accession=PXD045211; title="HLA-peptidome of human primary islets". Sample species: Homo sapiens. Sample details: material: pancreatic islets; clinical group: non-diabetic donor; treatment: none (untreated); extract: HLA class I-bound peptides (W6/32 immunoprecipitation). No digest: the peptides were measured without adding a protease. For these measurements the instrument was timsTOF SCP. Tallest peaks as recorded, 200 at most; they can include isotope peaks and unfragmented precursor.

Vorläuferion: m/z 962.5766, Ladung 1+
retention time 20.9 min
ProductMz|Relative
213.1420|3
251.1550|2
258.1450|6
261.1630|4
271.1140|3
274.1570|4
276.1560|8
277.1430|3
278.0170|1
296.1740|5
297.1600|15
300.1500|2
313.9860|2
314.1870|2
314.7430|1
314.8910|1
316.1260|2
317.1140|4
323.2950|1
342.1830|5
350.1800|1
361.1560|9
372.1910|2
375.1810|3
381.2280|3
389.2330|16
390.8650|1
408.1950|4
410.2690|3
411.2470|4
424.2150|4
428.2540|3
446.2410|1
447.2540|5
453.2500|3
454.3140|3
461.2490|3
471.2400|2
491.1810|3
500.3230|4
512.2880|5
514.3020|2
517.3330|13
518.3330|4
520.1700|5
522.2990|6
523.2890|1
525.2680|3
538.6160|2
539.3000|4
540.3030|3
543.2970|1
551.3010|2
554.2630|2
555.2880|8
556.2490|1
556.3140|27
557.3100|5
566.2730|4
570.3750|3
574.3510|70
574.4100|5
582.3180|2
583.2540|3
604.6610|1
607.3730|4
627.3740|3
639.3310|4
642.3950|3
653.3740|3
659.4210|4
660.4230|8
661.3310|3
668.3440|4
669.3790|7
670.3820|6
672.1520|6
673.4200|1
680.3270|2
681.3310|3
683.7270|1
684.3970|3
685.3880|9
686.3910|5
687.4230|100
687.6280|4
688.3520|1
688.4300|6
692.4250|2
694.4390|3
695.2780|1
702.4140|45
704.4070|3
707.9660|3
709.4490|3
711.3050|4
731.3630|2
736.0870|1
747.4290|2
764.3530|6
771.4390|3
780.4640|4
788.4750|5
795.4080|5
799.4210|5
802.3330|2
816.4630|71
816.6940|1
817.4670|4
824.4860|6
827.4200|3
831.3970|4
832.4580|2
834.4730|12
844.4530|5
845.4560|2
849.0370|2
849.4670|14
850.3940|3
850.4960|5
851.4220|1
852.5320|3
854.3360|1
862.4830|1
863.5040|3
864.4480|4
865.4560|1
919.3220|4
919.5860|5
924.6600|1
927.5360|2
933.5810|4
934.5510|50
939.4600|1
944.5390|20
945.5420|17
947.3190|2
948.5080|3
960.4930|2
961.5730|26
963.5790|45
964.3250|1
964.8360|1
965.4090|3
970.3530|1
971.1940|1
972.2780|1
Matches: {"IFQGKLEK": "99%"}
PTMs: none | Theoretical neutral mass: 961.5597 Da | Precursor mass error: +10.0 ppm | Explained intensity: 48% | Bonds covered: 6 of 7 | Neutral mass: 961.569 Da | Residues whose order the peaks leave open: Q3-G4
Annotated peaks:
y2-18	258.1450
b2	261.1630
y2	276.1560
int(QGK)	314.1870
int(GKLE)	428.2540
b4	446.2410
int(FQGK)	461.2490
y4-17	500.3230
y4	517.3330
y4 isotope	518.3330
b5-18	556.3140
b5-17	557.3100
b5	574.3510
a6	659.4210
y6-18	684.3970
y6-17	685.3880
y6-17 isotope	686.3910
b6	687.4230
b6 isotope	688.4300
y6	702.4140
a7	788.4750
b7-17	799.4210
b7	816.4630
b7 isotope	817.4670
y7-17	832.4580
y7	849.4670
prec-18	944.5390
prec-18 isotope	945.5420